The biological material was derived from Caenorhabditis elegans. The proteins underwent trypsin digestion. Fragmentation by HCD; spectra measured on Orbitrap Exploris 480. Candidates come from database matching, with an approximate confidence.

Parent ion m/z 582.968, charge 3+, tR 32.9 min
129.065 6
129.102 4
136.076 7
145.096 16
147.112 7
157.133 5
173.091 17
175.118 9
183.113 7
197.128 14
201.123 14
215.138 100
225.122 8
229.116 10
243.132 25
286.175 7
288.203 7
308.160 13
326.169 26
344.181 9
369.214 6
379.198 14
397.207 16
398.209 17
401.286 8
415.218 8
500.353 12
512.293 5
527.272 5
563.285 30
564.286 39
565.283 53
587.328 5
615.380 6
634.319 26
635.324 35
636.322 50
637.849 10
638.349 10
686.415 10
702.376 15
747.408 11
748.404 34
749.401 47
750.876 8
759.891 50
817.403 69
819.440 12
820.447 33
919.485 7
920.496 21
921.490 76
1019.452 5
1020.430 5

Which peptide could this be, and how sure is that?
LDDETRETTADVLIR
Posterior probability: 0.99

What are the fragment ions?
175.118: y1
201.123: a2
229.116: b2
288.203: y2
401.286: y3
500.353: y4
587.328: y10²⁺
615.380: y5
637.849: y11²⁺
638.349: y11²⁺ isotope
686.415: y6
702.376: y12²⁺
750.876: y13-H2O²⁺
759.891: y13²⁺
817.403: y14²⁺

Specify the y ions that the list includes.
y1, y2, y3, y4, y5, y6, y10, y11, y12, y13 and y14.

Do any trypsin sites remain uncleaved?
The missed-cleavage count is 1, with no cut after R6.

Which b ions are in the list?
b2.